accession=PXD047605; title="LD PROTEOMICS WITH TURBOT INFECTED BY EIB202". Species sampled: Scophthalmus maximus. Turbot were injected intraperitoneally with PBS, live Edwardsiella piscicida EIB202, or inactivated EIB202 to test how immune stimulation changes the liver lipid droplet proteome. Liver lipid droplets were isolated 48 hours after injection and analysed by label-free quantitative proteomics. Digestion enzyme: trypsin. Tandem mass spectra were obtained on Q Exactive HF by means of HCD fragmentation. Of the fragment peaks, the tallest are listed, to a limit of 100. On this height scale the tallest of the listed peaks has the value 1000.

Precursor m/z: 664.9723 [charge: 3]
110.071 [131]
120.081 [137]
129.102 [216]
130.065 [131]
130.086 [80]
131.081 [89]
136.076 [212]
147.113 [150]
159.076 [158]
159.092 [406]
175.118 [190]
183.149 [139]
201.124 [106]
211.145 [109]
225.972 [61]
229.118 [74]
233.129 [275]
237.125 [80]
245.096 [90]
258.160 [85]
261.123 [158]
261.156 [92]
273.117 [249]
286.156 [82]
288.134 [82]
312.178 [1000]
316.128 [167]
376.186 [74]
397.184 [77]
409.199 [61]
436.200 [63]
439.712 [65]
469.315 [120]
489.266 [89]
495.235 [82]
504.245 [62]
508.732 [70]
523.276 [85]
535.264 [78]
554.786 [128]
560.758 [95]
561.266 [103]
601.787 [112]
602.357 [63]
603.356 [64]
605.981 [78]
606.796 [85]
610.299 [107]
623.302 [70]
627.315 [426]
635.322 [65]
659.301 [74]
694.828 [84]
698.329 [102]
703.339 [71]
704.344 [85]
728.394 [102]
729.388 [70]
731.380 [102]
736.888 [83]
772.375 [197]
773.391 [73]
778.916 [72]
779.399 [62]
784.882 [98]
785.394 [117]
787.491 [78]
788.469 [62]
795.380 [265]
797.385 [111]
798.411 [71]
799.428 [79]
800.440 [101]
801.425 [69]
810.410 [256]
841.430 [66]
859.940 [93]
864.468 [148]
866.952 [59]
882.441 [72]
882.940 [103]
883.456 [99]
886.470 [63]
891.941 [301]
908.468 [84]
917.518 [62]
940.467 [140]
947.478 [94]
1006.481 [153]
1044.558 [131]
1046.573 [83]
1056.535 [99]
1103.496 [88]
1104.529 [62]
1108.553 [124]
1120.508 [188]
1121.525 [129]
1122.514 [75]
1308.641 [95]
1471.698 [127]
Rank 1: TGNWEWVNQT[Dehydrated]PYVM[Oxidation]NR [fairly confident]
Mods: dehydration on T10 and oxidation on M14
Theoretical neutral mass: 1991.8948 Da
Backbone bonds with an ion: 12 of 15
Order taken from the database: T1-G2, W4-E5, M14-N15
Matched peaks: 131.081 = a2 | 136.076 = imm Y | 159.076 = b2 | 159.092 = imm W | 175.118 = y1 | 273.117 = b3 | 436.200 = y3 | 439.712 = y7++ | 495.235 = y8-NH3++ | 535.264 = y4 | 560.758 = y9++ | 601.787 = y10-NH3++ | 610.299 = y10++ | 659.301 = p-NH3+++ | 694.828 = y11-NH3++ | 698.329 = y5 | 703.339 = y11++ | 731.380 = y6-CH4SO | 795.380 = y6 | 1006.481 = y8 | 1103.496 = y9-NH3 | 1120.508 = y9